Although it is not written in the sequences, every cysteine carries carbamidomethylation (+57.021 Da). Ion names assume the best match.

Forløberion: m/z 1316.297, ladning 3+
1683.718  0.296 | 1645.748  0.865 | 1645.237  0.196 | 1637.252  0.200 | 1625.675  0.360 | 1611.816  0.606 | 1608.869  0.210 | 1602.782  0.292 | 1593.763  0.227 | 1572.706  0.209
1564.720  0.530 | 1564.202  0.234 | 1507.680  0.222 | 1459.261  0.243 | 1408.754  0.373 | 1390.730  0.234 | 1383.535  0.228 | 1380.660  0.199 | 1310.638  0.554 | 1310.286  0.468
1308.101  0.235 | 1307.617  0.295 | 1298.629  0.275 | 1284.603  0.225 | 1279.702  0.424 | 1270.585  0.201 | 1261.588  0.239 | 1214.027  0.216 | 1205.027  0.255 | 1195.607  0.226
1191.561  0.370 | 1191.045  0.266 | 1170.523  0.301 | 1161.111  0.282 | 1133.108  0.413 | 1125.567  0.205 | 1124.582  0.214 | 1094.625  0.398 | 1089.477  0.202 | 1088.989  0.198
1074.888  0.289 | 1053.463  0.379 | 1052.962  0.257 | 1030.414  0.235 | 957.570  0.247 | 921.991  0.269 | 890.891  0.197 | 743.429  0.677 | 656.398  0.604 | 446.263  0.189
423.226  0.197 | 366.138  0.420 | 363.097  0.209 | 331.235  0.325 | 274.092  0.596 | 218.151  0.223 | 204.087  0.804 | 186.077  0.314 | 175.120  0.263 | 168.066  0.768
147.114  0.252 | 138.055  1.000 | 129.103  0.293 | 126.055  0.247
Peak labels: [(147.114, "y1 +K"), (218.151, "y2 +A"), (331.235, "y3 +L"), (446.263, "y4 +D"), (656.398, "y6 +PL"), (743.429, "y7 +S"), (957.570, "y9 +TI"), (1094.625, "y10 +H"), (1279.702, "y12 +GQ"), (1408.754, "y13 +Q(+0.98)"), (1608.869, "y15 +SI"), (921.991, "y17 2+ +AY"), (1133.108, "y21 2+"), (1459.261, "y27 2+"), (1611.816, "y30 2+ +PHA"), (1195.607, "y34 3+"), (363.097, "b3 +CSD"), (1030.414, "b10"), (1383.535, "b13 +THD"), (1625.675, "b15 +LE"), (1052.962, "b20 2+"), (129.103, "y1-H2O"), (1390.730, "y13-H2O"), (1124.582, "y21-NH3 2+"), (1637.252, "b31-H2O 2+"), (1310.286, "precursor-H2O 3+"), (1310.638, "precursor-NH3 3+"), (423.226, "internal-PPLD"), (1053.463, "b20 2+ 13C")]
Interpretation: CSDAAGYPHATHDLEGPPLDAYSIQ(+0.98)GQHTISPLDLAK
Confidence: 0.60
Alternative assignments: CSDAAGYPHATHDLEGPPLDAYSIQGQHTISPLDLAK picked at isotope +1 (0.25)
Protein match: Poly(rC)-binding protein 1 (PCBP1, Q15365)
Location: 201-237
Organism: Homo sapiens
Neutral mass: 3945.869 Da

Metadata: Organism of origin: Homo sapiens. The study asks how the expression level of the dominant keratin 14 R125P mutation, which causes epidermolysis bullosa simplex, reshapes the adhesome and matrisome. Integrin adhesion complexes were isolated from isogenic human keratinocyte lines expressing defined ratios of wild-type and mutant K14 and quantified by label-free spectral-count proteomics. enzyme=trypsin. For these measurements the instrument was Q Exactive HF.